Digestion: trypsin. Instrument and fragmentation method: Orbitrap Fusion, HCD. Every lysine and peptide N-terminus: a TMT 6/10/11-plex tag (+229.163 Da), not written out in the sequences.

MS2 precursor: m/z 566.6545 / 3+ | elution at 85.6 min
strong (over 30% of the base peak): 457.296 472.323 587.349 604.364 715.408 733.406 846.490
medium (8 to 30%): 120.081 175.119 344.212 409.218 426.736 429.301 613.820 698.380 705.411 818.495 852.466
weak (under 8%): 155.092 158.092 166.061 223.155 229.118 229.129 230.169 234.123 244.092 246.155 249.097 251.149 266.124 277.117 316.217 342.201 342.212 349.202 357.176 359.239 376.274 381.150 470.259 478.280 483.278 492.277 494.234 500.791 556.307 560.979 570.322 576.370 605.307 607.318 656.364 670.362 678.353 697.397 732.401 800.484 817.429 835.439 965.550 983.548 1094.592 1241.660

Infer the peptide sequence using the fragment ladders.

Precursor at m/z 566.6545 and 3+, hence neutral mass 1696.942 Da.

y ladder from the C-terminus, baseline water + proton = 19.018:
y1 175.119: +156.101 = R
y2 246.155: +71.036 = A
y3 359.239: +113.084 = L/I
y4 472.323: +113.084 = L/I
y5 587.349: +115.026 = D
y6 715.408: +128.059 = Q
y7 852.466: +137.058 = H
y8 965.550: +113.084 = L/I
y9 1094.592: +129.042 = E
y10 1241.660: +147.068 = F
From the final y ion to the whole peptide (MH+): 456.29 = a mass that would fit A + R, or L/I + N, or Q + V, after taking off the terminal +229.16

Beginning at a proton (1.007), read the b ions from the N-terminus:
b1 344.212: +343.205 = N with the terminal +229.16
b2 457.296: +113.084 = L/I
b3 604.364: +147.068 = F
b4 733.406: +129.042 = E
b5 846.490: +113.084 = L/I
b6 983.548: +137.058 = H

The sequence assigned to this spectrum is NLFELHQDLLAR, and its computed mass is 1696.946 Da. These steps cannot tell L from I.

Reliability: confident, 99%
Identified fragments: imm(F) at 120.081 | y1-NH3 at 158.092 | y1 at 175.119 | int LH-CO at 223.155 | int DL at 229.118 | y2-NH3 at 229.129 | intact tag at 230.169 | int QD at 244.092 | y2 at 246.155 | int LH at 251.149 | int HQ at 266.124 | int FE at 277.117 | a1 at 316.217 | int DLL at 342.201 | y3-NH3 at 342.212 | b1 at 344.212 | y6-H2O^2+ at 349.202 | int QDL at 357.176 | y3 at 359.239 | int HQD at 381.150 | y7^2+ at 426.736 | a2 at 429.301 | b2 at 457.296 | int QDLL at 470.259 | y4 at 472.323 | y8^2+ at 483.278 | b6^2+ at 492.277 | int LHQD at 494.234 | b7^2+ at 556.307 | p-NH3^3+ at 560.979 | y5-NH3 at 570.322 | a3 at 576.370 | y5 at 587.349 | b3 at 604.364 | b8-NH3^2+ at 605.307 | b8^2+ at 613.820 | b9^2+ at 670.362 | y6-H2O at 697.397 | y6-NH3 at 698.380 | a4 at 705.411 | y6 at 715.408 | b4 at 733.406 | a5 at 818.495 | y7-NH3 at 835.439 | b5 at 846.490 | y7 at 852.466 | y8 at 965.550 | b6 at 983.548 | y9 at 1094.592 | y10 at 1241.660